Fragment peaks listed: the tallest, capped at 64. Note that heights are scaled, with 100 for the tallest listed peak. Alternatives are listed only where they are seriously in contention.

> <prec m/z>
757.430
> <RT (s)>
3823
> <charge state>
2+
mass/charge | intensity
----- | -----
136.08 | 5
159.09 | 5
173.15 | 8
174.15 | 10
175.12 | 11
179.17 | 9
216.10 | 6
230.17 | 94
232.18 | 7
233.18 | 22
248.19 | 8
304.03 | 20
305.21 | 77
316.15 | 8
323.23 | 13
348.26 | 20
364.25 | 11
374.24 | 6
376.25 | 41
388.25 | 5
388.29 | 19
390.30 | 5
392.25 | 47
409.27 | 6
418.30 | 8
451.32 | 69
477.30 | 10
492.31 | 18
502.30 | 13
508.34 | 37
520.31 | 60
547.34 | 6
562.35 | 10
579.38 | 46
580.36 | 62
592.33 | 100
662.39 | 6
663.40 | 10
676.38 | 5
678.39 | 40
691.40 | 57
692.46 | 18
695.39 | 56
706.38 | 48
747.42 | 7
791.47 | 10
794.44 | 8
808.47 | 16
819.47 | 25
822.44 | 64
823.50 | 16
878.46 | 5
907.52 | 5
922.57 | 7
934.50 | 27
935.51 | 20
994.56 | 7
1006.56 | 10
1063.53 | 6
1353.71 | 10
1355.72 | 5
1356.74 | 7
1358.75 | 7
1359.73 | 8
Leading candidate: [TMTpro]-SQWLN[Deamidated]EK[TMTpro], 0.99
Mods: a TMTpro tag on the N-terminus, deamidation on N5 and a TMTpro tag on K7 | Formula: C56[13C]14H110N12[15N]4O20 | Theoretical neutral mass: 1512.8433 Da | Matched intensity: 43% | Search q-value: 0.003 | Observed mass: 1512.845 Da
Fragment assignments:
* 159.09 = Imm-W
* 305.21 = tag ion
* 364.25 = a1
* 392.25 = b1
* 451.32 = y1
* 492.31 = a2
* 502.30 = b2-H2O
* 520.31 = b2
* 562.35 = y2-H2O
* 580.36 = y2
* 678.39 = a3
* 695.39 = y3
* 706.38 = b3
* 791.47 = a4
* 808.47 = y4
* 819.47 = b4
* 934.50 = b5
* 994.56 = y5
* 1063.53 = b6

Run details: In terms of species, the sample is from Rattus norvegicus. Conditions of this sample: strain: Wistar (RjHan:WI), male; material: liver; fraction: 1. Digestion protease: trypsin. How were the spectra acquired? On Q Exactive HF, using HCD.